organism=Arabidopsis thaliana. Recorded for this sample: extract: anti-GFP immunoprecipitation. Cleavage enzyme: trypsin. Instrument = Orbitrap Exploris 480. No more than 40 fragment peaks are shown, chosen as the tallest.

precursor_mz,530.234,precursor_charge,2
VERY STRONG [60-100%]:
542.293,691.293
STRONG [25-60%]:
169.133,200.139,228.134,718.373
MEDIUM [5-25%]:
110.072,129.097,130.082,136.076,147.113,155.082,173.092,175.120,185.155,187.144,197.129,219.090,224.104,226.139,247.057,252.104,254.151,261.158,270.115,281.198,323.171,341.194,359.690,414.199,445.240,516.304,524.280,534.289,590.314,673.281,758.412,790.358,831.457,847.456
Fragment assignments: 147.113 is y1+ | 261.158 is y2+ | 445.240 is y4+ | 542.293 is y5+ | 691.293 is y6+ | 790.358 is y7+ | 524.280 is y5-H2O+ | 673.281 is y6-H2O+ | 254.151 is int(GPV)
Best hit: DGPVC(mmts)PPSNK
Estimated probability: 99%
Modifications: methylthio (MMTS) blocking on C5
Molecular formula: C43H70N12O15S2
Monoisotopic mass: 1058.4525 Da
Matched intensity: 35%
Cleavage: one end was not made by the enzyme
Residues the ladder does not order: D1-P3, P7-S8